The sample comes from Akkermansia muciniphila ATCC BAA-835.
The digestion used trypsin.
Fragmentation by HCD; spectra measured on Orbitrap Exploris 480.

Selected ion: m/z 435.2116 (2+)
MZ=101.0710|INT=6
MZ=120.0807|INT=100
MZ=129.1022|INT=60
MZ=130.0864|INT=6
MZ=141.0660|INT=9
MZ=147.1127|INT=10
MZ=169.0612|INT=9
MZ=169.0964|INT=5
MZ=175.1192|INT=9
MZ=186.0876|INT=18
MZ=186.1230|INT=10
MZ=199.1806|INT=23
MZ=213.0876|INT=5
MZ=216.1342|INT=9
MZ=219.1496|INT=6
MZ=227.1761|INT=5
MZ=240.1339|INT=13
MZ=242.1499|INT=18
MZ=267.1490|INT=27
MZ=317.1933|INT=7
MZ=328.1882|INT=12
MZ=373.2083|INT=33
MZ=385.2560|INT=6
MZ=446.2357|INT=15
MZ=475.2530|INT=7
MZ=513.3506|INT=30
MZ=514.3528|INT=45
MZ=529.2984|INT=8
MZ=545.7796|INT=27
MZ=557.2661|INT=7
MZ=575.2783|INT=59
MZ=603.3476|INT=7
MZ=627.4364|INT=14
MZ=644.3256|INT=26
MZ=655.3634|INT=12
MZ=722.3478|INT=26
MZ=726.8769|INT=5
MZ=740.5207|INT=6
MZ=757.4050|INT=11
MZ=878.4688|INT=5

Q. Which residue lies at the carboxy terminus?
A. R, that is, arginine.

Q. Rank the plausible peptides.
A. FFEEAAR, very high

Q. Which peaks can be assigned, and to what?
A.
  120.0807 Imm-F
  175.1192 y1
  267.1490 a2
  317.1933 y3
  446.2357 y4
  557.2661 y5-H2O
  575.2783 y5
  722.3478 y6
Another precursor seems to contribute: LLDGVPEK, 2+, precursor 435.75. Ions: y1 147.1127, b2 227.1761, y3 373.2083, y5 529.2984, y6 644.3256, y7 757.4050